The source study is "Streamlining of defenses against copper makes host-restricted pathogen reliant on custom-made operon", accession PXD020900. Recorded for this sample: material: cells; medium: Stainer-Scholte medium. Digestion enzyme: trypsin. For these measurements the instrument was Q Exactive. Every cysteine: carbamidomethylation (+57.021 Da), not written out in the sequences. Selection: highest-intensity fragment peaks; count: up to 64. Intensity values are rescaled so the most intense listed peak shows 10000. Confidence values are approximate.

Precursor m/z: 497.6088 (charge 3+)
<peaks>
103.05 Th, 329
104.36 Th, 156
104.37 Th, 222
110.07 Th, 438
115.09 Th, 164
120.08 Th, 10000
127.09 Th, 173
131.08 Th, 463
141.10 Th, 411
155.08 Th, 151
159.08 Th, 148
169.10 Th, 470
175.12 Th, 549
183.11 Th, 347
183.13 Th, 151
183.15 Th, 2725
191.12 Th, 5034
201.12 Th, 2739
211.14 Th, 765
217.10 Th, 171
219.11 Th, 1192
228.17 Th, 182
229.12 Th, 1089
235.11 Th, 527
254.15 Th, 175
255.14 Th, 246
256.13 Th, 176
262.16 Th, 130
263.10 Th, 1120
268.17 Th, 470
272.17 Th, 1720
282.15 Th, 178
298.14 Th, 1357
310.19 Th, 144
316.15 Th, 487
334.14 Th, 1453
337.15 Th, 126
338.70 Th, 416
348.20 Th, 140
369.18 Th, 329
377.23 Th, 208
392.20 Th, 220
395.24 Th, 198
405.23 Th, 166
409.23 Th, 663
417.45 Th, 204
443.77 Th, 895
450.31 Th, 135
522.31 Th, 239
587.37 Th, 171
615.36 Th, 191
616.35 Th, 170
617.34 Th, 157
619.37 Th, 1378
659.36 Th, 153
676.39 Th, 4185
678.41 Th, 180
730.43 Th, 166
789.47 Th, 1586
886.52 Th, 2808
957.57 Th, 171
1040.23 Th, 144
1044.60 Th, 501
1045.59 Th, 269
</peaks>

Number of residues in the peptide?
Peptide length = 14 residues.

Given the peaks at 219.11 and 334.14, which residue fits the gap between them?
The gap equals 115.03 and corresponds to aspartate (D), which has a residue mass of 115.03.

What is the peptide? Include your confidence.
AFDLSAPLGPIHPR
Confidence: near certain, 99%
Alternatives: none in contention

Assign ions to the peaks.
110.07: imm(H)
120.08: imm(F)
127.09: internal-GP-28
131.08: internal-SA-28
141.10: internal-AP-28
155.08: internal-GP
159.08: internal-SA
169.10: internal-AP
175.12: y1
183.11: internal-LS-18
183.15: internal-PL-28
191.12: a2
201.12: internal-LS
211.14: internal-PL
219.11: b2
229.12: internal-DL
235.11: internal-FD-28
255.14: y2-17
256.13: internal-SAP
263.10: internal-FD
268.17: internal-PLG
272.17: y2
298.14: internal-DLS-18
310.19: y5^2+
316.15: internal-DLS
334.14: b3
338.70: y6^2+
348.20: internal-PIH
392.20: y3-17
395.24: y7^2+
405.23: internal-GPIH
409.23: y3
443.77: y8^2+
615.36: internal-PLGPIH
619.37: y5
659.36: y6-17
676.39: y6
789.47: y7
886.52: y8
957.57: y9
1044.60: y10

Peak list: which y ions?
y1, y2, y3, y5, y6, y7, y8, y9 and y10.

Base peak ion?
The peak at m/z 120.08 belongs to imm(F), i.e. the immonium ion of phenylalanine.

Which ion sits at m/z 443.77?
m/z 443.77 represents y8^2+, namely the last 8 residues (PLGPIHPR), charge 2+.